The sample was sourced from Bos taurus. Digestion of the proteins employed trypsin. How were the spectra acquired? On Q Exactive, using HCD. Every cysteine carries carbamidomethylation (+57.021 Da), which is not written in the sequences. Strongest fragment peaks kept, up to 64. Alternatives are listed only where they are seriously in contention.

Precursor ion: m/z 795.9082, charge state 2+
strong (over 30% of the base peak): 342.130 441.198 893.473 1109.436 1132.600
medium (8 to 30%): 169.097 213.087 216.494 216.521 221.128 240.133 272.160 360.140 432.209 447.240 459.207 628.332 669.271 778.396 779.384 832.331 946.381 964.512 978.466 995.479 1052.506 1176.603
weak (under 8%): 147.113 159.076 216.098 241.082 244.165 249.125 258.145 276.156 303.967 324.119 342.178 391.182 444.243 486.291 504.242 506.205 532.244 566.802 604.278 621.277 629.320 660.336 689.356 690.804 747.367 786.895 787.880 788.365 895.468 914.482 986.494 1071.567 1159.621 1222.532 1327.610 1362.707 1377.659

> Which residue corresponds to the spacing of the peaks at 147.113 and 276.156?
The gap equals 129.043 and corresponds to glutamate (E), which has a residue mass of 129.043.

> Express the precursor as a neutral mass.
1589.802 Da, obtained as 2 × (m/z − 1.00728).

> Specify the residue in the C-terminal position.
K = lysine.

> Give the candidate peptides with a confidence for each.
1. (ac)-SETVPAAPPAPSPAEK (confidence 0.99)

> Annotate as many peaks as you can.
147.11 -> y1, 276.16 -> y2, 444.24 -> y4, 628.33 -> y6, 893.47 -> y9, 447.24 -> y9²⁺, 964.51 -> y10, 1132.60 -> y12, 566.80 -> y12²⁺, 360.14 -> b3, 459.21 -> b4, 258.15 -> y2-H2O, 241.08 -> b2-H2O, 342.13 -> b3-H2O, 441.20 -> b4-H2O, 786.90 -> precursor-H2O²⁺, 169.10 -> internal-PA, 240.13 -> internal-PAA